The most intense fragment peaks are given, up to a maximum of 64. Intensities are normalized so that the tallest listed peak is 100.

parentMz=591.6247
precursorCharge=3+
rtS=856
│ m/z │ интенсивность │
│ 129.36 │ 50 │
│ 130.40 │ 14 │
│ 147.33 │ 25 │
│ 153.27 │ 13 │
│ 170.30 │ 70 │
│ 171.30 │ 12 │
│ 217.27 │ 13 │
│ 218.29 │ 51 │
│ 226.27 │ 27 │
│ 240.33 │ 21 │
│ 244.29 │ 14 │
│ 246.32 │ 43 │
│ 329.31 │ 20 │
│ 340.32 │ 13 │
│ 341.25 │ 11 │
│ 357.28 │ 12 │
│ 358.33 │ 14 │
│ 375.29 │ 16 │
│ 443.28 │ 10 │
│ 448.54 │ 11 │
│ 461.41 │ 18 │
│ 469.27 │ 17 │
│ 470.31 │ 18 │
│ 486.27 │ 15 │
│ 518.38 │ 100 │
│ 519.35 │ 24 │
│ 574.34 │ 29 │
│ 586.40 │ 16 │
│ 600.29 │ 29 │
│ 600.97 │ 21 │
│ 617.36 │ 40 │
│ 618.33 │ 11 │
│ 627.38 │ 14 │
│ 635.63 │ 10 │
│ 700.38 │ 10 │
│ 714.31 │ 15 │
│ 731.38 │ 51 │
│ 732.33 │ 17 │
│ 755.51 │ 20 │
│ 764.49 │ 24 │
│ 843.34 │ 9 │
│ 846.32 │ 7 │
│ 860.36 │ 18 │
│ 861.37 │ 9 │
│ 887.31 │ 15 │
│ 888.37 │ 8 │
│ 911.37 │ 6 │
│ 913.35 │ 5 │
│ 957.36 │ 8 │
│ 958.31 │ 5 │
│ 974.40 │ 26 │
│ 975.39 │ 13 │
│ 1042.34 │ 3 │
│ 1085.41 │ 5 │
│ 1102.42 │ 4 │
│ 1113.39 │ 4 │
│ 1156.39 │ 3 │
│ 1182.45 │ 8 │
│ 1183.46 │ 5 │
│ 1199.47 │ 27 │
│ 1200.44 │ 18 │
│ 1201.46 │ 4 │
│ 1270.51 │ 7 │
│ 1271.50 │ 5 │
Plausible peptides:
  NMEKAPQNENVGSQVK | 99%
Modified residues: none
Molecular formula: C72H121N23O27S
Calculated monoisotopic mass: 1771.8523 Da
Share of listed intensity explained: 57%
Bond coverage: 12 of 15
Observed mass: 1771.852 Da
Order not shown by the fragments: N1-E3, S13-Q14
Annotated peaks: {"y1-18": 129.36, "y1": 147.33, "a2": 218.29, "y2": 246.32, "b3-18 or y3-17": 357.28, "b3": 375.29, "y4-18": 443.28, "y4": 461.41, "b4-17": 486.27, "y5": 518.38, "y5 iso1": 519.35, "b5": 574.34, "y11^2 or y6-17": 600.29, "y6": 617.36, "y6 iso1": 618.33, "y7": 731.38, "y7 iso1": 732.33, "b14-18^2 or y14-18^2": 755.51, "y14^2 or b14^2": 764.49, "y8": 860.36, "y8 iso1": 861.37, "b8": 913.35, "y9": 974.40, "y9 iso1": 975.39, "b9": 1042.34, "y10": 1102.42, "b10": 1156.39, "y12": 1270.51, "y12 iso1": 1271.50}

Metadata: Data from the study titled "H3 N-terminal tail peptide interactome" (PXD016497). organism=Xenopus laevis. Sample conditions: material: egg extract; extract: biotinylated H3.3 N-terminal tail peptide pull-down, streptavidin beads. enzyme=trypsin. Setup: Orbitrap Fusion, HCD. The fragment scans are low resolution (about ±0.5 m/z).